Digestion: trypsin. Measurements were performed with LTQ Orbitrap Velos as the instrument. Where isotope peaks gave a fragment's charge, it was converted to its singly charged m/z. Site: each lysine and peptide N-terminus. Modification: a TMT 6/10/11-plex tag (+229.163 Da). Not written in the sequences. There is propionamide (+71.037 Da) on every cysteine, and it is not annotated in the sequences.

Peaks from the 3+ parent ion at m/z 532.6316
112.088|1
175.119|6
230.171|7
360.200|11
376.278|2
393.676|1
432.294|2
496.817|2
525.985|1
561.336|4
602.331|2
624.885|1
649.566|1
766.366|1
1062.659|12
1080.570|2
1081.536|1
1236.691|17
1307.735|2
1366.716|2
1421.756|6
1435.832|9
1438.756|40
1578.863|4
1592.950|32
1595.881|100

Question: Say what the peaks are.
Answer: 175.12 (y1) | 360.20 (y3) | 602.33 (y8++) | 432.29 (b3++) | 496.82 (b4++) | 561.34 (b5++) | 1236.69 (b6) | 1307.74 (b7) | 1421.76 (b8) | 1595.88 (precursor) | 112.09 (imm R-NH3) | 230.17 (tag ion)

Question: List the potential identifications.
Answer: YLKEEDANR [0.99]

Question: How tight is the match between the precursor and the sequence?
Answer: m/z (calc) = 532.6313; error = +0.6 ppm.